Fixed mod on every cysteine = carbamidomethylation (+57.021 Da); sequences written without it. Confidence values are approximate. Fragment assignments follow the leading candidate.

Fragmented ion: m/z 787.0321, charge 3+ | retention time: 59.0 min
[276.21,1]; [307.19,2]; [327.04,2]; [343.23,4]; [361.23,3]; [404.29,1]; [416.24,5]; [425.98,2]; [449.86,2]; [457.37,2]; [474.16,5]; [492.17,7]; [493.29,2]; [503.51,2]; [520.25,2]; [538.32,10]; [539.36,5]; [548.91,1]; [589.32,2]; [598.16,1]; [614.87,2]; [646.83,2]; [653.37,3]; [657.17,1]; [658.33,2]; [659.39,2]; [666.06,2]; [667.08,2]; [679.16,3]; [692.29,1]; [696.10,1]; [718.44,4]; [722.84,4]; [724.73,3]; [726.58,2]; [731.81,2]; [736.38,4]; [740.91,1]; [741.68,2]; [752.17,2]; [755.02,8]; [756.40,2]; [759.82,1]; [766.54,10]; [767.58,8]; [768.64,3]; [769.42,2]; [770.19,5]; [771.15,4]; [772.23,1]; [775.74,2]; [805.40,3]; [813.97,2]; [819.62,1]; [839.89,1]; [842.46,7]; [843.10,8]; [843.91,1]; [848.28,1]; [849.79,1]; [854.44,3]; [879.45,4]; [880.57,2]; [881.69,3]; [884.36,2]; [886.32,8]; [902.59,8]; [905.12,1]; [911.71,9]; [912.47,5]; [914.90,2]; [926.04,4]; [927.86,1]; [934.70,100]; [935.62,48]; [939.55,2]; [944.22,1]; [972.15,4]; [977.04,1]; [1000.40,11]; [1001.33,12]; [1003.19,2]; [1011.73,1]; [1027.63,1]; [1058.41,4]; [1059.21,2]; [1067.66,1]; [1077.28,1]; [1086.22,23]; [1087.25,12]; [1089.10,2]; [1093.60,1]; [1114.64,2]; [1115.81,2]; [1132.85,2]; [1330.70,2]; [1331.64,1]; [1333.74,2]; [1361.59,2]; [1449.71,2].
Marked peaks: y4 (538.32) | y5 (653.37) | y6 (766.54) | y7 (879.45) | y11^2 (679.16) | y12^2 (736.38) | y14^2 (842.46) | y16^2 (934.70) | y17^2 (1000.40) | y19^2 (1086.22) | b4 (361.23) | b5 (492.17) | b6 (589.32) | b17^2 (911.71) | b4-H2O (343.23) | b5-H2O (474.16) | b5 iso1 (493.29) | y4 iso1 (539.36) | y7 iso1 (880.57)
Top candidate: STGDMPSPDDDKSFLLDPFFK
Certainty: 0.99
Mods: none
Matched intensity: 45%
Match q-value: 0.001
Termini: one end was not made by the enzyme
Order not shown by the fragments: S1-T2, G3-D4, P8-D9, D11-F14, P18-K21

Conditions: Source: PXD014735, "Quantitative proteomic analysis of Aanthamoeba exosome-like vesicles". Sample from Acanthamoeba castellanii. Proteins were proteolysed with trypsin. The instrument in this experiment was LTQ Orbitrap; ions were fragmented by CID. MS2 resolution: low (0.5 m/z tolerance).